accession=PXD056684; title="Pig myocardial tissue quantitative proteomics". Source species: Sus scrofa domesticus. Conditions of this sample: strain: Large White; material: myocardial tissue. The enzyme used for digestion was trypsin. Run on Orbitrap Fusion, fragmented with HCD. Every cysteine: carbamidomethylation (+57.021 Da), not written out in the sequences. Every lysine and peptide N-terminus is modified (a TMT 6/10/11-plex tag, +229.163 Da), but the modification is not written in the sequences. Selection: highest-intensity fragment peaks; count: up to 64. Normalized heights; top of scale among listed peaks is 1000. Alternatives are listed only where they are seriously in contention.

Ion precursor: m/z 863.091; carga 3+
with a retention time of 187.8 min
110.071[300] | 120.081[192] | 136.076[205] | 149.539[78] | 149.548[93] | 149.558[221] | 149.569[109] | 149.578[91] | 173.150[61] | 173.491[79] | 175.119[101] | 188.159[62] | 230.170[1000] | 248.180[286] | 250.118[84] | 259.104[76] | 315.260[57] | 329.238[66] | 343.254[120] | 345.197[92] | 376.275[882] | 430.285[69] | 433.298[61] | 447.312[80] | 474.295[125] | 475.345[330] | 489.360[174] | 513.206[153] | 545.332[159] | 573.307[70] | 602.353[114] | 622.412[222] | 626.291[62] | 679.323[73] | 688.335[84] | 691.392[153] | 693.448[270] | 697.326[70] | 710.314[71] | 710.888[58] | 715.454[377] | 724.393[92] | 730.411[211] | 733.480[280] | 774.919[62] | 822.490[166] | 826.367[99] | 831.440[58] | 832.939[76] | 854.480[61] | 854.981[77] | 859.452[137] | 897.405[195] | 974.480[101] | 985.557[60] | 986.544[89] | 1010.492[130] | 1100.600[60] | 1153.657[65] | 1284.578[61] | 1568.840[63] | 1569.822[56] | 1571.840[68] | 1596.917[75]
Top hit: LMAGQEDSN[Ammonia-loss]GCINYEAFVK - 35%; alternatively LMAGQEDSNGCIN[Ammonia-loss]YEAFVK - 35%; alternatively something unlisted - 30%
Precursor neutral mass: 2586.251 Da
Peak identities (top candidate):
120.081	imm(F)
136.076	imm(Y)
230.170	tag ion
315.260	a1
343.254	b1
376.275	y1
474.295	b2
475.345	y2
545.332	b3
602.353	b4
622.412	y3
693.448	y4
730.411	b5
822.490	y5
859.452	b6
974.480	b7
985.557	y6